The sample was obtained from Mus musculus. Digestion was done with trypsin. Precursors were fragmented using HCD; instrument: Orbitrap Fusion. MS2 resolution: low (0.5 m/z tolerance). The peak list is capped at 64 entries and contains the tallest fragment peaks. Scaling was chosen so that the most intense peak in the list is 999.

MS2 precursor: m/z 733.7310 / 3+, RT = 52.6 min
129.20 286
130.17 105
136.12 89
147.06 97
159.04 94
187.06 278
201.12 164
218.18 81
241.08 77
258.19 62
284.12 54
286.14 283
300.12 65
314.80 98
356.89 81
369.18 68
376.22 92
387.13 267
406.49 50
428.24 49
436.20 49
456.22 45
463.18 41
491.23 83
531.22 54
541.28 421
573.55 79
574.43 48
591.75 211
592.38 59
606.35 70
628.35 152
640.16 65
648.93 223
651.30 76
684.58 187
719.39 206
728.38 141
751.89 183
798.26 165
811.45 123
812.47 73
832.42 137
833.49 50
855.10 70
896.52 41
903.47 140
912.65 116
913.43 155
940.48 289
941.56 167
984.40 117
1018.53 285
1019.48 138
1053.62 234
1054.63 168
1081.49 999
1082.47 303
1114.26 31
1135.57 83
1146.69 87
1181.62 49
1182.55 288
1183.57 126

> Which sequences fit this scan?
RLWQQVELKDAILDDSAAK
How sure: secure

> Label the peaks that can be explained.
- a1 or y1-H2O, 129.20
- y1, 147.06
- Imm-W, 159.04
- y2-NH3, 201.12
- y2, 218.18
- b5(2+), 356.89
- y4, 376.22
- b6(2+), 406.49
- a3, 428.24
- b3, 456.22
- y5, 491.23
- b9(2+), 591.75
- y6, 606.35
- b10(2+), 648.93
- b11(2+), 684.58
- y7, 719.39
- b6, 811.45
- b6+i, 812.47
- y8, 832.42
- y8+i, 833.49
- b14(2+), 855.10
- y9, 903.47
- b15(2+), 912.65
- b7, 940.48
- b7+i, 941.56
- y10, 1018.53
- y10+i, 1019.48
- b8, 1053.62
- b8+i, 1054.63
- y11, 1146.69
- b9, 1181.62

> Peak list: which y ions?
y1, y2, y4, y5, y6, y7, y8, y9, y10 and y11.